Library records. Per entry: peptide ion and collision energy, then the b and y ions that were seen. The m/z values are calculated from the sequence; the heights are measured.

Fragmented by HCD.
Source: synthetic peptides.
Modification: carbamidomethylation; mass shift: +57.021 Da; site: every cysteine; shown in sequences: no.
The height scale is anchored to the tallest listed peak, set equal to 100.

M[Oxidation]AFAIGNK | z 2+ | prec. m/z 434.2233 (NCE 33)
147.11 62 y1
219.08 47 b2
261.16 31 y2
318.18 100 y3
366.15 33 b3
431.26 63 y4
437.19 8 b4
502.30 70 y5
649.37 63 y6
720.40 25 y7

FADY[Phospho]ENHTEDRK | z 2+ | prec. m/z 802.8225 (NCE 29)
219.11 7 b2
303.21 100 y2
334.14 14 b3
418.24 44 y3
547.28 41 y4
577.17 27 b4
636.26 94 y9 2+
648.33 92 y5
693.77 70 y10 2+
706.21 16 b5
729.29 60 y11 2+
729.77 71 b11 2+
785.39 12 y6
899.43 60 y7
957.31 46 b7
1028.48 14 y8
1187.40 14 b9
1302.43 52 b10
1386.53 12 y10

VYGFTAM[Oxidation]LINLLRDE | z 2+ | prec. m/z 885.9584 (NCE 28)
148.06 9 y1
263.09 6 y2
263.14 45 b2
320.16 60 b3
419.19 67 y3
467.23 11 b4
532.27 74 y4
568.28 5 b5
639.31 7 b6
645.36 48 y5
754.89 16 y13 2+
759.40 100 y6
786.35 8 b7
836.42 14 y14 2+
872.48 56 y7
899.43 17 b8
985.57 40 y8
1012.52 8 b9
1126.56 8 b10
1132.60 51 y9
1203.64 62 y10
1239.64 8 b11
1304.69 69 y11
1451.76 6 y12
1508.78 44 y13

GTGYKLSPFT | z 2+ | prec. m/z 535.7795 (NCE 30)
120.07 100 y1
159.08 33 b2
216.10 2 b3
267.13 12 y2
354.19 3 b7 2+
364.19 33 y3
379.16 6 b4
402.72 38 b8 2+
451.22 6 y4
476.25 4 b9 2+
507.26 4 b5
620.34 9 b6
692.40 10 y6
707.37 83 b7
804.43 6 b8
855.46 7 y7
912.48 31 y8
951.49 37 b9

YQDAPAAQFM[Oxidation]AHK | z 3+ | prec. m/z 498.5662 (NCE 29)
147.11 6 y1
284.17 5 y2
292.13 17 b2
325.16 2 y5 2+
355.21 4 y3
389.19 2 y6 2+
407.16 8 b3
424.71 5 y7 2+
460.23 4 y8 2+
478.19 8 b4
502.24 8 y4
508.75 100 y9 2+
544.27 14 y10 2+
575.25 3 b5
601.78 20 y11 2+
646.28 8 b6
649.31 22 y5
665.81 5 y12 2+
717.32 2 b7
777.37 13 y6
848.41 16 y7
919.45 9 y8
1016.50 11 y9

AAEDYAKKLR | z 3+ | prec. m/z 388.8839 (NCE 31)
143.08 27 b2
175.12 65 y1
272.12 2 b3
272.70 7 y4 2+
288.20 21 y2
308.22 16 y5 2+
387.15 2 b4
389.75 64 y6 2+
416.30 48 y3
447.26 64 y7 2+
511.79 87 y8 2+
544.39 47 y4
547.30 100 y9 2+
550.21 2 b5
615.43 47 y5
778.49 19 y6
893.52 22 y7

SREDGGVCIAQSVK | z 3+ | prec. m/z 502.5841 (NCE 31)
147.11 12 y1
246.18 4 y2
266.66 1 y5 2+
301.63 2 b6 2+
323.20 2 y6 2+
333.21 12 y3
351.16 5 b7 2+
403.22 17 y7 2+
431.18 3 b8 2+
461.27 12 y4
488.21 8 b4
532.31 78 y5
545.23 4 b5
602.25 100 b6
630.79 3 b12 2+
645.39 55 y6
701.32 71 b7
805.42 53 y7
861.35 20 b8
974.44 2 b9

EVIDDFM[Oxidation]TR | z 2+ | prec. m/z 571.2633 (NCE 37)
175.12 33 y1
229.12 90 b2
276.17 25 y2
423.20 17 y3
570.27 52 y4
685.30 54 y5
800.32 100 y6
913.41 35 y7

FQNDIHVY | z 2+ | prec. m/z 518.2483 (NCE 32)
182.08 32 y1
276.13 95 b2
281.15 28 y2
378.18 48 b6 2+
390.18 5 b3
418.21 100 y3
427.71 4 b7 2+
444.71 11 y7 2+
505.20 16 b4
531.29 37 y4
618.29 12 b5
646.32 18 y5
755.35 18 b6
760.36 89 y6
888.42 15 y7

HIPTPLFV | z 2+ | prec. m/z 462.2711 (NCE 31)
118.09 48 y1
251.15 84 b2
265.15 100 y2
273.66 9 b5 2+
449.25 73 b4
546.30 12 b5
659.39 80 b6
806.46 14 b7

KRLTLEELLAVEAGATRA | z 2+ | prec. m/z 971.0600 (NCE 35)
246.16 15 y2
285.20 40 b2
398.29 10 b3
475.26 33 y5
546.30 100 y6
584.36 16 b10 2+
675.34 26 y7
741.46 37 b6
774.41 26 y8
845.45 41 y9
870.50 30 b7
907.01 30 y17 2+
926.54 41 b17 2+
958.53 37 y10
983.59 19 b8
1071.62 48 y11
1096.67 16 b9
1167.71 17 b10
1200.66 51 y12
1266.78 11 b11
1329.70 27 y13
1395.82 22 b12
1442.78 15 y14

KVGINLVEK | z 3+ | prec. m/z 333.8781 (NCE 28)
147.11 100 y1
228.17 12 b2
244.66 5 y4 2+
276.16 95 y2
285.19 33 b3
301.68 10 y5 2+
375.22 88 y3
398.28 60 b4
488.31 29 y4
512.32 50 b5
602.35 7 y5
625.40 12 b6

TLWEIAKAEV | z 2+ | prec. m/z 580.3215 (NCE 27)
118.09 16 y1
215.14 49 b2
247.13 4 y2
401.22 11 b3
446.26 16 y4
473.26 54 y8 2+
517.30 38 y5
521.78 5 b9 2+
530.26 16 b4
630.38 52 y6
643.34 10 b5
714.38 6 b6
759.42 58 y7
913.51 14 b8
945.50 100 y8
1042.56 16 b9

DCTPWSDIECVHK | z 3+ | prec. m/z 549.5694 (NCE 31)
147.11 10 y1
272.14 1 y4 2+
276.06 34 b2
284.17 17 y2
377.11 6 b3
383.24 5 y3
393.20 7 y6 2+
450.72 3 y7 2+
494.23 9 y8 2+
543.27 16 y4
587.27 22 y9 2+
635.80 100 y10 2+
672.31 27 y5
686.32 40 y11 2+
785.40 13 y6
900.42 14 y7
987.46 50 y8
1173.54 14 y9